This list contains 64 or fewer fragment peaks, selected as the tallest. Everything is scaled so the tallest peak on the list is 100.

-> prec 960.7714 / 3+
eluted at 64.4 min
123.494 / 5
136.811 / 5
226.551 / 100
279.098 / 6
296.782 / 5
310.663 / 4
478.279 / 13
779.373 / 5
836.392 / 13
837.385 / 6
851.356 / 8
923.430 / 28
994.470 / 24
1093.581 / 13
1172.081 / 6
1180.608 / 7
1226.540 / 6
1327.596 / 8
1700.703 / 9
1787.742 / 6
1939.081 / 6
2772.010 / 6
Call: GHFGPVNTIAVSPNGDC(cam)YASGGEDGFVR
Probability correct: 90%
Formula: C124H182N36O42S | Monoisotopic mass: 2879.2933 Da | Precursor mass error: -0.3 ppm | Intensity explained: 41% | Backbone bonds with an ion: 7 of 27 | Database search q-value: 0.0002 | Protein: Eukaryotic translation initiation factor 3 subunit I (TIF34, S8EPW0)
Identified fragments: y4 (478.279), y7 (779.373), y8 (836.392), y9 (923.430), y10 (994.470), y16 (1700.703), y17 (1787.742), b11 (1093.581), b12 (1180.608)

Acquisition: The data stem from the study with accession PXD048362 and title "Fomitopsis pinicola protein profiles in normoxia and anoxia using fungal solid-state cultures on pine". The sample was obtained from Fomitopsis pinicola. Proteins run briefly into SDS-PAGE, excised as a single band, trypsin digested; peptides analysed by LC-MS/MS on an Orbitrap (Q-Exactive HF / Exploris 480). The proteins were cleaved with trypsin. Mass spectrometer: Orbitrap Exploris 480.